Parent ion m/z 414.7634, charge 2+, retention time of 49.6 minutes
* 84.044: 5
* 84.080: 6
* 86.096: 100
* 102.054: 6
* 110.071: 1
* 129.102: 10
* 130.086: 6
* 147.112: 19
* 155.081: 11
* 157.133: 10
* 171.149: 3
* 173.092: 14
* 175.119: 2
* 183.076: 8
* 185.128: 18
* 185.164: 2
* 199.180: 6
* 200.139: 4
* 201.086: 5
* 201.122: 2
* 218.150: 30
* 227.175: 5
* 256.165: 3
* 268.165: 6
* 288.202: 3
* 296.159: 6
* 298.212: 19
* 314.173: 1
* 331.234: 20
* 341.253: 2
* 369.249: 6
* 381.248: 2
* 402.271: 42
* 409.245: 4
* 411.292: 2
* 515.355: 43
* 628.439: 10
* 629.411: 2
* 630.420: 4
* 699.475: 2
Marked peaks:
- 147.112: y1
- 218.150: y2
- 331.234: y3
- 402.271: y4
- 515.355: y5
- 628.439: y6
- 699.475: y7
- 201.086: b2
- 314.173: b3
- 129.102: y1-H2O
- 130.086: y1-NH3
- 200.139: y2-H2O
- 201.122: y2-NH3
- 183.076: b2-H2O
- 296.159: b3-H2O
- 409.245: b4-H2O
- 102.054: a1
- 173.092: a2
- 157.133: int. AI-CO
- 185.128: int. AI
- 199.180: int. II-CO
- 227.175: int. II
- 256.165: int. ALA
- 298.212: int. AII
- 369.249: int. AIIA
- 84.044: imm. E-H2O
- 84.080: imm. K-NH3
- 86.096: imm. L/I
Suggested sequence: EAIIALAK (0.50) / EAILALAK (0.50)
Mass alone cannot separate the I and L versions.
Precursor neutral mass: 827.512 Da

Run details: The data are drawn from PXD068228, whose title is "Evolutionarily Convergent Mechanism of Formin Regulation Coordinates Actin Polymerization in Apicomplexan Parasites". Sample source (organism): Toxoplasma gondii ME49. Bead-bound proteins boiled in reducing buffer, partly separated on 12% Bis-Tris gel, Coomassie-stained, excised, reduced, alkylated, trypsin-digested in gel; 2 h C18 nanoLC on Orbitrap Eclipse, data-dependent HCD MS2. Protein cleavage by trypsin. Tandem mass spectra were obtained on Orbitrap Eclipse.